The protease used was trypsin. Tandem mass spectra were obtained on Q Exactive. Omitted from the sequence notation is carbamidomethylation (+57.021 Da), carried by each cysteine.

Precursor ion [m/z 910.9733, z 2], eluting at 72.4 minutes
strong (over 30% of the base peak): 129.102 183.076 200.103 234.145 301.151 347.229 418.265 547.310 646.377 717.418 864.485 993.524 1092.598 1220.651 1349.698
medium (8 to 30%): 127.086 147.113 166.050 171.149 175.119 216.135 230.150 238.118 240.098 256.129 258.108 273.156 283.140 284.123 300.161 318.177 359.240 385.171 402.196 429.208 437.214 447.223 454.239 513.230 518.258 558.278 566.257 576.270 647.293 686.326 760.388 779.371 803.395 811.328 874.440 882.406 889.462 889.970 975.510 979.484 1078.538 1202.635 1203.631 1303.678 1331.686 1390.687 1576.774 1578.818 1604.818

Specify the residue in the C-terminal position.
Lysine [K].

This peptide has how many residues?
A total of 16 residues.

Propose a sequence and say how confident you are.
AQTK(carb)EQVEFAVEAISK (prob. 90%)

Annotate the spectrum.
129.102,y1-H2O
147.113,y1
183.076,b2-NH3
200.103,b2
216.135,y2-H2O
234.145,y2
240.098,int(EQ-H2O)
258.108,int(EQ)
273.156,a3
283.140,b3-H2O
284.123,b3-NH3
301.151,b3
347.229,y3
402.196,int(TK(carb)E)
418.265,y4
429.208,int(K(carb)EQ)
447.223,int(VEFA)
454.239,b4-H2O
547.310,y5
646.377,y6
717.418,y7
864.485,y8
975.510,y9-H2O
993.524,y9
1092.598,y10
1202.635,y11-H2O
1203.631,y11-NH3
1220.651,y11
1331.686,y12-H2O
1349.698,y12
1604.818,y14-NH3

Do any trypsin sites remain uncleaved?
None.

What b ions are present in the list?
b2 and b3.